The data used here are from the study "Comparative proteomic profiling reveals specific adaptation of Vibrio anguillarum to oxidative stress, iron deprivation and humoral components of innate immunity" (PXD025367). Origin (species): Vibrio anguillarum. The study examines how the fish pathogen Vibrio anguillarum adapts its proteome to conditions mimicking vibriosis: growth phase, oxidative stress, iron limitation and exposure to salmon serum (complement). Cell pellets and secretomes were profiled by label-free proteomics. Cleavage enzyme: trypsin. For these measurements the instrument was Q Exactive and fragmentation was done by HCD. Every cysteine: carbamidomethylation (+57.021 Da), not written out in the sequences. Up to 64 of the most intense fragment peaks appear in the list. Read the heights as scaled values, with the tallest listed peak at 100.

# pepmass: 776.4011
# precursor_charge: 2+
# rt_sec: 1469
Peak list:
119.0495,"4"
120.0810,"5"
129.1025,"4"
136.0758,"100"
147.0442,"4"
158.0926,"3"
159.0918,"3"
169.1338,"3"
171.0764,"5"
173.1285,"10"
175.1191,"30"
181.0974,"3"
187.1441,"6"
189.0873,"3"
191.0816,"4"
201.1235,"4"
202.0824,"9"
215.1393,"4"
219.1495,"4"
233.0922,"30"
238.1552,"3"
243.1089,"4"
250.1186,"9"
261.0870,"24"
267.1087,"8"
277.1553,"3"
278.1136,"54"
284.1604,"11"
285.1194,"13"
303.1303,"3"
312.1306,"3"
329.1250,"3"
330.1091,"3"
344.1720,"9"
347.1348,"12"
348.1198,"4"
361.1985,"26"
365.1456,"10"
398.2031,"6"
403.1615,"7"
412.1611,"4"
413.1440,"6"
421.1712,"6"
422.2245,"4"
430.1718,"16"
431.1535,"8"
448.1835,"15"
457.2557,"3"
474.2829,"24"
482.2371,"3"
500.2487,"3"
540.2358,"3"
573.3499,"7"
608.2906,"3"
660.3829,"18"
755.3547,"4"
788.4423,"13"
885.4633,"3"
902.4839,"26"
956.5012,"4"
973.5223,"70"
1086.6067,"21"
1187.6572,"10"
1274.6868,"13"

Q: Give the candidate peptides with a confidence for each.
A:
1. YNSTIANQSVIWR 99%

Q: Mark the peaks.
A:
136.0758,Y immonium
158.0926,y1-NH3
159.0918,W immonium
171.0764,int(ST-H2O)
175.1191,y1
187.1441,int(TI-CO)
189.0873,int(ST)
202.0824,int(NS)
215.1393,int(TI)
243.1089,int(NQ)
250.1186,a2
261.0870,b2-NH3
278.1136,b2
285.1194,int(NST-H2O)
303.1303,int(NST)
344.1720,y2-NH3
347.1348,b3-H2O
348.1198,b3-NH3
361.1985,y2
365.1456,b3
448.1835,b4-H2O
457.2557,y3-NH3
474.2829,y3
573.3499,y4
660.3829,y5
788.4423,y6
885.4633,y7-NH3
902.4839,y7
956.5012,y8-NH3
973.5223,y8
1086.6067,y9
1187.6572,y10
1274.6868,y11

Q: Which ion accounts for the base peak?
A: What appears at m/z 136.0758 is Y immonium, namely the immonium ion of tyrosine.

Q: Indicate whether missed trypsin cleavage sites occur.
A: It has none.

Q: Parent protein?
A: TonB-dependent receptor (DYL72_06965, A0A378ML96), residues 681 to 693; it is shared, with other genes numbering 4.